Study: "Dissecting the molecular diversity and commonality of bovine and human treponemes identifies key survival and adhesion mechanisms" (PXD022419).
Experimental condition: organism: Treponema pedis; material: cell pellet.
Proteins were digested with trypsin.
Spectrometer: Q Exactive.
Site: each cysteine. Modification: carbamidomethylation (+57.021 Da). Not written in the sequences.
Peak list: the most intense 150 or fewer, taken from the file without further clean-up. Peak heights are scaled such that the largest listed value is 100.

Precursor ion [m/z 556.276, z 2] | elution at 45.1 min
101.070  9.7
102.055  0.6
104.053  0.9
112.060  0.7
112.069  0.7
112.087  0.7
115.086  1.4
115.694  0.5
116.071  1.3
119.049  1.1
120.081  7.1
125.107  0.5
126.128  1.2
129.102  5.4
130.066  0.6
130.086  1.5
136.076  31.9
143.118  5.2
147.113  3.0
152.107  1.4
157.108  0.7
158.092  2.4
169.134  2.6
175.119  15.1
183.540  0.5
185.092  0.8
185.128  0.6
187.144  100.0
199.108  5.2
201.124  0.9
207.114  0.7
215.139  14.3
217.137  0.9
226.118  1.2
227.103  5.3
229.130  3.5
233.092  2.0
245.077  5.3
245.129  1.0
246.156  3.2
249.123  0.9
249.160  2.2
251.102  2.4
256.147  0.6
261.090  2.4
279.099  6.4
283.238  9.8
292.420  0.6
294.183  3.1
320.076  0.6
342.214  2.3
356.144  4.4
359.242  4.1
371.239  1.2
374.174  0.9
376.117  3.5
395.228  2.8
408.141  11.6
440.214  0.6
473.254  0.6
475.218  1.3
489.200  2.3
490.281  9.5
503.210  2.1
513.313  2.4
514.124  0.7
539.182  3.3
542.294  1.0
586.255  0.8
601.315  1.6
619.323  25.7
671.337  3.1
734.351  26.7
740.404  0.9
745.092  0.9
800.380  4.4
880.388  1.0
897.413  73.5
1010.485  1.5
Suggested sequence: TLYDEMIAR, probability 99%
Bond coverage: 7 of 8
Protein: Protease 2 (ptrB, S5ZKZ4)
Order not shown by the fragments: T1-L2
Explained peaks: immonium E 102.055; immonium M 104.053; immonium R-NH3 112.087; immonium Y 136.076; y(1)-H2O 157.108; y(1)-NH3 158.092; y(1) 175.119; int(IA) 185.128; a(2) 187.144; b(2) 215.139; y(2)-NH3 229.130; int(DE) 245.077; y(2) 246.156; int(YD-CO) 251.102; int(EM) 261.090; int(YD) 279.099; y(3)-NH3 342.214; y(3) 359.242; int(EMI) 374.174; int(DEM) 376.117; int(YDE) 408.141; y(4)-NH3 473.254; b(4)-H2O 475.218; int(DEMI) 489.200; y(4) 490.281; int(YDEM) 539.182; y(5)-H2O 601.315; y(5) 619.323; y(6) 734.351; y(7)-NH3 880.388; y(7) 897.413
Likely also present: ITPEEFTFK [z=2] - y(1) 147.113; y(2) 294.183; y(3) 395.228; y(4) 542.294; y(5) 671.337; y(6) 800.380